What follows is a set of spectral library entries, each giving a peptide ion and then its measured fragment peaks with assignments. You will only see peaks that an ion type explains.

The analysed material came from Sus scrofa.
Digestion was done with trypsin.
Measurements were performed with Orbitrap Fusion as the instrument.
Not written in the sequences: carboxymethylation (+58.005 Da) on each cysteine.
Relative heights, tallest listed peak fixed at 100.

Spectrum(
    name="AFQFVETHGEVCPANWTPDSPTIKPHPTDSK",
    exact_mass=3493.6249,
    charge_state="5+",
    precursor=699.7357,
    peaks={760.397: (100, "y14 2+"), 159.093: (34, "W immonium"), 654.357: (32, "y12 2+"), 191.119: (29, "a2"), 781.389: (23, "y7"), 547.277: (22, "y5"), 811.419: (21, "y15 2+ isotope"), 810.922: (19, "y15 2+"), 234.146: (19, "y2"), 1406.612: (18, "b12"), 283.142: (14, "internal-PAN"), 1245.597: (14, "b11"), 507.268: (13, "y14 3+"), 751.392: (13, "y14-H2O 2+"), 610.840: (13, "y11 2+"), 909.482: (12, "y8"), 1146.527: (10, "b10"), 219.114: (10, "b2"), 1220.667: (9, "y11"), 347.174: (9, "b3"), 711.871: (8, "y13 2+"), 300.121: (8, "internal-PDS"), 645.348: (7, "y12-H2O 2+"), 213.088: (7, "internal-PD"), 904.465: (6, "y16 2+ isotope"), 276.136: (5, "internal-FQ"), 1228.547: (4, "b22-NH3 2+"), 903.962: (4, "y16 2+"), 301.130: (4, "internal-NW"), 960.980: (4, "y17 2+"), 802.410: (4, "y15-NH3 2+"), 444.157: (4, "internal-CPAN"), 1519.773: (4, "y14"), 1307.690: (3, "y12"), 684.336: (3, "y6"), 529.267: (3, "y5-H2O"), 494.248: (3, "b4"), 1022.566: (3, "y9"), 787.864: (3, "b14 2+"), 763.380: (3, "y7-H2O"), 349.175: (3, "y3"), 704.317: (3, "b12 2+ isotope"), 273.136: (3, "internal-NW-CO"), 623.307: (3, "b11 2+"), 330.114: (3, "internal-CPA"), 540.951: (3, "y15 3+"), 894.949: (3, "y16-H2O 2+"), 401.169: (3, "internal-TPDS"), 801.914: (3, "y15-H2O 2+"), 169.098: (3, "internal-PA"), 703.820: (3, "b12 2+"), 1123.609: (3, "y10"), 1036.512: (2, "y19-NH3 2+"), 498.222: (2, "internal-PDSPT")}
)
ID confidence: 99%

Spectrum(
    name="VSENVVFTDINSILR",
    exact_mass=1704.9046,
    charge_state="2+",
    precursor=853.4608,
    peaks={1078.592: (100, "y9"), 1177.663: (98, "y10"), 931.525: (39, "y8"), 430.196: (28, "b4"), 529.265: (22, "b5"), 715.450: (16, "y6"), 830.477: (16, "y7"), 501.269: (13, "a5"), 214.119: (12, "internal-NV"), 512.239: (12, "b5-NH3"), 1276.726: (12, "y11"), 331.126: (9, "internal-SEN"), 175.120: (8, "y1"), 511.255: (8, "b5-H2O"), 1390.776: (7, "y12"), 402.201: (7, "a4"), 343.163: (6, "internal-ENV"), 186.125: (6, "internal-NV-CO"), 313.190: (5, "internal-NVV"), 412.184: (5, "b4-H2O"), 288.202: (5, "y2"), 628.335: (5, "b6"), 244.093: (4, "internal-EN"), 226.083: (4, "internal-EN-H2O"), 187.108: (4, "b2"), 298.141: (4, "b3-H2O"), 217.082: (3, "internal-SE"), 169.098: (3, "b2-H2O"), 201.125: (3, "internal-SI"), 602.367: (3, "y5"), 611.304: (3, "b6-NH3"), 413.168: (3, "b4-NH3"), 183.114: (3, "internal-SI-H2O"), 199.071: (3, "internal-SE-H2O")}
)
ID confidence: 99%